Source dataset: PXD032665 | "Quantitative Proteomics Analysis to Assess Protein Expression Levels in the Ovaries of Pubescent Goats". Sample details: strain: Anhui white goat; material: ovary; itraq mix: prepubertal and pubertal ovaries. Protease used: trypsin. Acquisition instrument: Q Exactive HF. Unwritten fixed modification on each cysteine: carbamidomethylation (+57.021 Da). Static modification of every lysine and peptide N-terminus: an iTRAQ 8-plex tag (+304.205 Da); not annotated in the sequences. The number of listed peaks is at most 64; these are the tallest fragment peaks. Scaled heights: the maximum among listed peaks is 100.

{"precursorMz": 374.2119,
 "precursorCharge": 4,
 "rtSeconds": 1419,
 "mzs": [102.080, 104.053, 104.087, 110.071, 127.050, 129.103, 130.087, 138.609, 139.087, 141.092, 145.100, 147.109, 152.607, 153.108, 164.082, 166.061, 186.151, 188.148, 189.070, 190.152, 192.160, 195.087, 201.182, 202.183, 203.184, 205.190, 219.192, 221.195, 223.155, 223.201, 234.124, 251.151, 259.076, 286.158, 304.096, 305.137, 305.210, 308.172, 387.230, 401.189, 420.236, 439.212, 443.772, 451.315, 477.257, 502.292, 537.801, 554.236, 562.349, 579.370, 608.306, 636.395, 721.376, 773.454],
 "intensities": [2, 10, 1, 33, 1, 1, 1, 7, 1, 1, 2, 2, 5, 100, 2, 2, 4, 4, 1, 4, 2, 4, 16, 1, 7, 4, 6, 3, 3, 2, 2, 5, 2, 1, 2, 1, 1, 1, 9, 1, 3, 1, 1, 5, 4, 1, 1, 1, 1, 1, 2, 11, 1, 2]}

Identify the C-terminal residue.
K, that is, lysine.

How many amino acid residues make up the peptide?
It has 8 residues.

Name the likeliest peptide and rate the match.
1. N[+0.9840]GMLHGQK (confidence 99%)

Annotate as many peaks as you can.
M immonium (104.053), H immonium (110.071), whole tag (305.210), y4++ (387.230), b1 (420.236), int. GMLH (439.212), y5++ (443.772), y1 (451.315), b2 (477.257), y7++ (537.801), y2-NH3 (562.349), y2 (579.370), y3 (636.395), b4 (721.376), y4 (773.454)

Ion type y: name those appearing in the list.
y1, y2, y3, y4, y5 and y7.

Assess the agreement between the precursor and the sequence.
Computed m/z 374.2143, giving -6.5 ppm error.

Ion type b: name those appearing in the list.
b1, b2 and b4.